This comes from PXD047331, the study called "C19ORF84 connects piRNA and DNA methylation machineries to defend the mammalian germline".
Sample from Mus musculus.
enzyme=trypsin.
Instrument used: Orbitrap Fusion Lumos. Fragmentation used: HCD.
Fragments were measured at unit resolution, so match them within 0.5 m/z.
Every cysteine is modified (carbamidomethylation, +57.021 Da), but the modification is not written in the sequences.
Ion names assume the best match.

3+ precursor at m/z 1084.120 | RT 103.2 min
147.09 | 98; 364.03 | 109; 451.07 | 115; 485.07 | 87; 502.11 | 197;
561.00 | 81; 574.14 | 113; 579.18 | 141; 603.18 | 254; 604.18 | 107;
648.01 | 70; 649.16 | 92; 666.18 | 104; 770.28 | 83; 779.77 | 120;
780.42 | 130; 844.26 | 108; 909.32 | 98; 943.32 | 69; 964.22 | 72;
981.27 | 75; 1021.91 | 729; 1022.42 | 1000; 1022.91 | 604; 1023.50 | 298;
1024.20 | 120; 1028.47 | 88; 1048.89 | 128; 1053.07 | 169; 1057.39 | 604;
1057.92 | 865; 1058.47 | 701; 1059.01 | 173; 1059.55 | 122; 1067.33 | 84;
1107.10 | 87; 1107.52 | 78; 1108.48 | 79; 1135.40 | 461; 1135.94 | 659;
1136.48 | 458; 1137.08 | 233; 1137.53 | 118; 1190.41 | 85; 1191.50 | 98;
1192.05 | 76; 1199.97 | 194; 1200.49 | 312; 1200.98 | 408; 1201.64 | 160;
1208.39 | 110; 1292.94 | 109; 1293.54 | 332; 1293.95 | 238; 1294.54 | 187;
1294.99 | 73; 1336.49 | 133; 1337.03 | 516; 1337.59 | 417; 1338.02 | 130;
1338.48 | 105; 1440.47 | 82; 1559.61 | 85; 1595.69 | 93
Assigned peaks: 147.09 -> y1+; 502.11 -> y4+; 603.18 -> y5+; 779.77 -> y13++; 844.26 -> y14++; 909.32 -> y15++; 1022.42 -> y17++; 1057.92 -> y18++; 1107.10 -> y19++; 1135.94 -> y20++; 1200.49 -> y21++; 1293.54 -> y22++; 1337.03 -> y23++; 579.18 -> b5+; 666.18 -> b6+; 981.27 -> b8+; 1208.39 -> b11+; 485.07 -> y4-NH3+; 561.00 -> b5-H2O+; 648.01 -> b6-H2O+; 1190.41 -> b11-H2O+; 649.16 -> b6-NH3+ or y16+++; 604.18 -> y5+ isotope
Top hit: CSDSQ[+0.9840]SWEGVAPEEEPCAENRLDTPEEK, low
Precursor neutral mass: 3249.338 Da